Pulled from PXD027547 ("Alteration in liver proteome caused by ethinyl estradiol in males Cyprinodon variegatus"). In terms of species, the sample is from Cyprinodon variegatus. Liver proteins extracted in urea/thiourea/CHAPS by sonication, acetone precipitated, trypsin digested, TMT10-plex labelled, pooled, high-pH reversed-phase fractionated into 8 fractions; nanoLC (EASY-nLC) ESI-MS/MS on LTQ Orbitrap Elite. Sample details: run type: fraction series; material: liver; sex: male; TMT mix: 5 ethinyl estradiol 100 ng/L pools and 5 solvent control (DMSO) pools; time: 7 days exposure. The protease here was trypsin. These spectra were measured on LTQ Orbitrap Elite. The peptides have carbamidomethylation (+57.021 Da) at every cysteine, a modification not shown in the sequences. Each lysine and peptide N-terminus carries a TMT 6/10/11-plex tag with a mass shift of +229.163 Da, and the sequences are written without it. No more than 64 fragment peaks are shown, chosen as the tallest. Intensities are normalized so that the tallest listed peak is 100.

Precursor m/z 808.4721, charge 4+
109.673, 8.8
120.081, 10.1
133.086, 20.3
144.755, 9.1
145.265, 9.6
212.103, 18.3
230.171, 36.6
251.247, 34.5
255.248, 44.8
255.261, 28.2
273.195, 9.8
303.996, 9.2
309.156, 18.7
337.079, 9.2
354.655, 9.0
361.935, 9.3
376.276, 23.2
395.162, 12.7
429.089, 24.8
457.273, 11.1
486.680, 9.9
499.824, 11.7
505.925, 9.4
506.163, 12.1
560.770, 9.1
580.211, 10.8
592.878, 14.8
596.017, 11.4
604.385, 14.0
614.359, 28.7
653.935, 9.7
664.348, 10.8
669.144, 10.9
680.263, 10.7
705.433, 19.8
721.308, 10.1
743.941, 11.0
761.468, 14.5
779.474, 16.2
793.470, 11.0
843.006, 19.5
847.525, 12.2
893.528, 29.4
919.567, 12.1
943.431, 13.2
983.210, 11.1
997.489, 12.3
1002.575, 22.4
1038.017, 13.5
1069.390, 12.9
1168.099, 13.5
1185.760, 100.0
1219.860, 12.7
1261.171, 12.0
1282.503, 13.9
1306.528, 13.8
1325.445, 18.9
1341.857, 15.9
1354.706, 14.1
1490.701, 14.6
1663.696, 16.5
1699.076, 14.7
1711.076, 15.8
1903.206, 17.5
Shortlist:
1. VETGVLKPGM(ox)VVTFAPPNLTTEVK (85%)
Formula: C139[13C]12H251N30[15N]3O41S; Precursor error: -0.4 ppm; Explained intensity: 33%; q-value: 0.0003; Precursor neutral mass: 3229.859 Da
Peak annotations: 1185.760 is b7, 230.171 is intact tag, 893.528 is b13 2+, 614.359 is y9 2+, 376.276 is y1, 1002.575 is b15 2+, 705.433 is y4, 843.006 is b12 2+, 309.156 is int(PPN), 604.385 is y3, 919.567 is y6, 793.470 is b11 2+, 743.941 is b10 2+, 120.081 is immonium F